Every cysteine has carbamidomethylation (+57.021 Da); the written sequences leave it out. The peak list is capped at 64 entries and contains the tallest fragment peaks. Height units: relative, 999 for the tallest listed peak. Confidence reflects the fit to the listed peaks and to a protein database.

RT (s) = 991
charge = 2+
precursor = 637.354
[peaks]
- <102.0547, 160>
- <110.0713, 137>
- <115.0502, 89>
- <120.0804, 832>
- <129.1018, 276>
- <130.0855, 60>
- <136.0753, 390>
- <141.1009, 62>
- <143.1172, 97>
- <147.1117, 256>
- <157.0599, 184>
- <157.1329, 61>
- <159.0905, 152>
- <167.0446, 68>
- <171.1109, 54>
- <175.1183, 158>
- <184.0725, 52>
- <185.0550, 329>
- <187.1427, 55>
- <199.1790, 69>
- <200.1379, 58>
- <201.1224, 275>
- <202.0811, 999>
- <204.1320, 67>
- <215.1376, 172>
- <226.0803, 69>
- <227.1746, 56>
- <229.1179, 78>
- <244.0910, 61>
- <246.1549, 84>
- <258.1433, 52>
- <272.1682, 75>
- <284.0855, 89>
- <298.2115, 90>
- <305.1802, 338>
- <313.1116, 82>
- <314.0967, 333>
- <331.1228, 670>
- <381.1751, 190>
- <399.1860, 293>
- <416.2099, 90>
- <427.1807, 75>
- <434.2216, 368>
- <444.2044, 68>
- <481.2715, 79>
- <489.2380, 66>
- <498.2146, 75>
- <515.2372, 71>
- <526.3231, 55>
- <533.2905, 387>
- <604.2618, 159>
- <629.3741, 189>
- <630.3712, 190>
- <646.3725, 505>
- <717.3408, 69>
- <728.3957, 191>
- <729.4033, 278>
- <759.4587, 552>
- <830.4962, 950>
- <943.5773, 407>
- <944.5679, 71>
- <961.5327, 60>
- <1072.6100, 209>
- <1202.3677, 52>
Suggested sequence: SNELALLVESAK, 99%
Formula: C55H96N14O20
Explained intensity: 62%
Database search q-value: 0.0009
Protein: Large ribosomal subunit protein eL8 (rpl7a, Q54ZD1)
Location: 231-242
Observed mass: 1272.693 Da
Peptide ends: one end was not made by the enzyme
Residues the ladder does not order: S1-N2, S10-A11
Fragment matches:
- y1, 147.11
- y3, 305.18
- y4, 434.22
- y5, 533.29
- y6, 646.37
- y7, 759.46
- y8, 830.50
- y9, 943.58
- y10, 1072.61
- b2, 202.08
- b3, 331.12
- b4, 444.20
- y1-H2O, 129.10
- y1-NH3, 130.09
- y2-H2O, 200.14
- y2-NH3, 201.12
- y4-H2O, 416.21
- b2-H2O, 184.07
- b2-NH3, 185.06
- b3-H2O, 313.11
- b3-NH3, 314.10
- b4-NH3, 427.18
- b5-NH3, 498.21
- internal LL-CO, 199.18
- internal NE-H2O, 226.08
- internal LL, 227.17
- internal VE, 229.12
- internal NE, 244.09
- internal LAL, 298.21
- immonium E, 102.05

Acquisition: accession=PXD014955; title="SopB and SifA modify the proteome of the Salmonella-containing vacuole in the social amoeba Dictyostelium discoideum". Species in the dataset: Dictyostelium discoideum and Salmonella enterica subsp. enterica serovar Typhimurium str. 14028S. Sample details: fraction: gel slice 7. The enzyme used for digestion was trypsin. The peptide ions were fragmented by HCD; the mass spectrometer was Q Exactive.